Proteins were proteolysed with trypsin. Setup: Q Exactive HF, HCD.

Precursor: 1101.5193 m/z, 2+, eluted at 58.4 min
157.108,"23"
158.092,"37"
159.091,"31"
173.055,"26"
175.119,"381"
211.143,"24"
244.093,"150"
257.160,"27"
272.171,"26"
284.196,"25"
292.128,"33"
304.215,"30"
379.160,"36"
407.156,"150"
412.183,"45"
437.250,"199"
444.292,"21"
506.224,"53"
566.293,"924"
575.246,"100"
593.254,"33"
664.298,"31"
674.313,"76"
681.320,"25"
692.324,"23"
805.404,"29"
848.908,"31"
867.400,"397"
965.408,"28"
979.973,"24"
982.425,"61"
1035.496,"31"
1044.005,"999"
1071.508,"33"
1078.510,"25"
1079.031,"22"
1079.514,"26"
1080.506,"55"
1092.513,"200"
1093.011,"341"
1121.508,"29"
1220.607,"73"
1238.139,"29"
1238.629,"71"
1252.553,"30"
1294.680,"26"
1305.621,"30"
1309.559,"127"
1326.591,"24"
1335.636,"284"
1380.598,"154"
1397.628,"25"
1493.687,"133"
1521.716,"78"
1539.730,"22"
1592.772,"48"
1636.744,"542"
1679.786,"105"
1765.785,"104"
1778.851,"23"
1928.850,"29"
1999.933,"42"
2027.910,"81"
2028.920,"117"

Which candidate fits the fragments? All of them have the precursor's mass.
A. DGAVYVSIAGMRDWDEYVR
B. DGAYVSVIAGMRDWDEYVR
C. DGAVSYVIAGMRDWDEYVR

Answer: B (DGAYVSVIAGMRDWDEYVR).

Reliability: 99%
Peak assignments:
1044.005: y18(2+)
566.293: y4
1636.744: b15
867.400: y6
175.119: y1
1093.011: precursor-NH3(2+)
1335.636: b13
1092.513: precursor-H2O(2+)
437.250: y3
1380.598: y11-NH3
407.156: b4
244.093: b3
1493.687: y12-NH3
1309.559: y10-NH3
2028.920: b18 isotope
1679.786: y14-NH3
1765.785: b16
575.246: b6-H2O
2027.910: b18
1521.716: b14
674.313: b7-H2O
1220.607: b12
982.425: y7
506.224: b5
1999.933: a18
158.092: y1-NH3
379.160: a4
292.128: internal-GAY
593.254: b6
1035.496: y18-NH3(2+)
664.298: y5-NH3
159.091: Imm-W
848.908: y14(2+)
1928.850: b17
805.404: b8
1121.508: y8-NH3
965.408: y7-NH3
257.160: y2-NH3
173.055: b2
681.320: y5
1397.628: y11
284.196: internal-VIA
979.973: y16(2+)
1326.591: y10
692.324: b7
1778.851: y15-NH3
157.108: y1-H2O